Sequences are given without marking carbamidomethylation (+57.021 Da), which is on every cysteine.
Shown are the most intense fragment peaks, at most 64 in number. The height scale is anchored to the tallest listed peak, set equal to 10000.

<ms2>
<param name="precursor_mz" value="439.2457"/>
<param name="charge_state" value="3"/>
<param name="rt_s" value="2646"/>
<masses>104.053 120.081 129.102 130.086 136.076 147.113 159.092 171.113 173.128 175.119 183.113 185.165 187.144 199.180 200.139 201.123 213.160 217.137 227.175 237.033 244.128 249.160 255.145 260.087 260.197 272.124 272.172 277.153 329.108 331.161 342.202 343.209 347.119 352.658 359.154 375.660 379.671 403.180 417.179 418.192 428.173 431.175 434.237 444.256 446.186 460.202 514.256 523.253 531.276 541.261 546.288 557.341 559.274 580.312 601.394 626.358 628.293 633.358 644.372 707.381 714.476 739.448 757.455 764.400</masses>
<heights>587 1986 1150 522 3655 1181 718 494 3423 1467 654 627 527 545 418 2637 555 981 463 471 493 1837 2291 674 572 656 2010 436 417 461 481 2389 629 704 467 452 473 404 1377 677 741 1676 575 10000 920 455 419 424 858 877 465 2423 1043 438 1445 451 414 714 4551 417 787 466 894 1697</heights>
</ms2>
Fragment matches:
  175.12 y1+ +R
  272.17 y2+ +P
  343.21 y3+ +A
  444.26 y4+ +T
  557.34 y5+ +I
  644.37 y6+ +S
  757.46 y7+ +L
  201.12 b2+ +LS
  403.18 b4+ +SD
  460.20 b5+ +G
  559.27 b6+ +V
  255.15 y2-NH3+
  626.36 y6-H2O+
  739.45 y7-H2O+
  183.11 b2-H2O+
  541.26 b6-H2O+
  173.13 a2+
  531.28 a6+
  185.17 internal VL-CO
  213.16 internal VL
  260.09 internal SDG
  272.12 internal DGV
  347.12 internal SSDG
  359.15 internal SDGV
Candidate: LSSDGVLSITAPR
ID confidence: 99%
PTMs: none
Precursor error: +0.7 ppm
Matched intensity: 55%
Bonds covered: 10 of 12
Measured neutral mass: 1314.715 Da
Residues whose order the peaks leave open: L1-S2, S3-D4

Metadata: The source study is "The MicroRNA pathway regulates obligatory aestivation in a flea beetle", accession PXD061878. The sample comes from Psylliodes chrysocephalus. The sample: material: whole body, adult females (pool of 4). The protease here was trypsin. Acquisition details: instrument Q Exactive, fragmentation HCD.